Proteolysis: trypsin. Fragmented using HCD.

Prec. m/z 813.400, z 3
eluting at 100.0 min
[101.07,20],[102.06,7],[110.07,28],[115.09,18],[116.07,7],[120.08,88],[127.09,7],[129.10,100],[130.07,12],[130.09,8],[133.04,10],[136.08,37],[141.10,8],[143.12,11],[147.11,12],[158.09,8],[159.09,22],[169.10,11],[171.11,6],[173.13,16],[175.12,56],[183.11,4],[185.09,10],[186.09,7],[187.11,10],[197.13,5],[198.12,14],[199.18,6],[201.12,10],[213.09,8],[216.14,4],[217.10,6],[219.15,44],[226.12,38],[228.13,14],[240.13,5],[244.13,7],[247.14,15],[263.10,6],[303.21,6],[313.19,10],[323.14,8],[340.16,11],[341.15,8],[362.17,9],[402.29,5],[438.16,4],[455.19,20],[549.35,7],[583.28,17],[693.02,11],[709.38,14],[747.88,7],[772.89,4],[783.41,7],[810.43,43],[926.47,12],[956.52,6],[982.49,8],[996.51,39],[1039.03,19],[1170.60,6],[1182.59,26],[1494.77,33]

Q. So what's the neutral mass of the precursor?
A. Multiplying (m/z − 1.00728) by 3 gives a neutral mass of 2437.178 Da.

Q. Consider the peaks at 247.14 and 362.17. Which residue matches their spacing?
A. Difference 115.03, in line with aspartate (D) (residue mass 115.03).

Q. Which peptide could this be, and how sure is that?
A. VFDPQNDKPSKWWTC(cam)FVKR
Probability: 90%

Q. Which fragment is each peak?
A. 120.08 imm(F) | 175.12 y1 | 219.15 a2 | 810.43 y6 | 996.51 y7 | 226.12 int PQ | 1494.77 y11 | 1182.59 y8 | 159.09 imm(W) | 455.19 int DPQN | 101.07 imm(Q) | 1039.03 y16++ | 583.28 y8-NH3++ | 247.14 b2 | 709.38 y5 | 198.12 int PQ-CO | 926.47 y14++ | 693.02 y16+++ | 313.19 int KPS | 133.04 imm(C(cam)) | 185.09 int PS | 362.17 b3 | 341.15 int DPQ | 213.09 int DP | 158.09 y1-NH3 | 747.88 y11++ | 549.35 y4 | 244.13 int DK | 303.21 y2 | 263.10 int FD | 402.29 y3 | 216.14 int SK